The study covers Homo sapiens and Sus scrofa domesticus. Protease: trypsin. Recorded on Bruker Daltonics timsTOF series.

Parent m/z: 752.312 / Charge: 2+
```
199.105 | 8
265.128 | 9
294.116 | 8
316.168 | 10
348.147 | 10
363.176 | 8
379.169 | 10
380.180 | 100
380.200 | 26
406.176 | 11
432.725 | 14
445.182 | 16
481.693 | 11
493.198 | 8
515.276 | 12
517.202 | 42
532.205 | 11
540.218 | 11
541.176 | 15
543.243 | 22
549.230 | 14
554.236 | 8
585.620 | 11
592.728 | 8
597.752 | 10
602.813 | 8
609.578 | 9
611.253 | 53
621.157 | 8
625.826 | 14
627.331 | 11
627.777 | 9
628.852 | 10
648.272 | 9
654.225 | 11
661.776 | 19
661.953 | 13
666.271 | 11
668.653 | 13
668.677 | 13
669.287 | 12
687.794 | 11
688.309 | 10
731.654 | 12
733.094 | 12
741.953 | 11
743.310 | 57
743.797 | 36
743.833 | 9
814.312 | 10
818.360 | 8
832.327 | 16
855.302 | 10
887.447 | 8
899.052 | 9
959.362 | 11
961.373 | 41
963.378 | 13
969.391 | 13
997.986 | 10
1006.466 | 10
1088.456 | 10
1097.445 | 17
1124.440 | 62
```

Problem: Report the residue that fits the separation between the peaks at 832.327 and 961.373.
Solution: Gap 129.046: glutamate (E), residue mass 129.043.

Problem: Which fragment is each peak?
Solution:
y3	380.180
b4	517.202
y4	543.243
b10^2+	611.253
b11^2+	661.776
precursor-H2O^2+	743.310
precursor-NH3^2+	743.797
b7-H2O	814.312
b7	832.327
b8	961.373
y8-H2O	969.391
b9	1124.440

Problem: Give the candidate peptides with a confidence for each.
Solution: DTYHPMSEYPTY (confidence 0.99)

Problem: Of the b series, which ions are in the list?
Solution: b4, b7, b8, b9, b10 and b11.

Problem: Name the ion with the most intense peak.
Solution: Assignment for m/z 380.180: y3, i.e. the last 3 residues (PTY), charge 1+.

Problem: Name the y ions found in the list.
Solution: y3 and y4.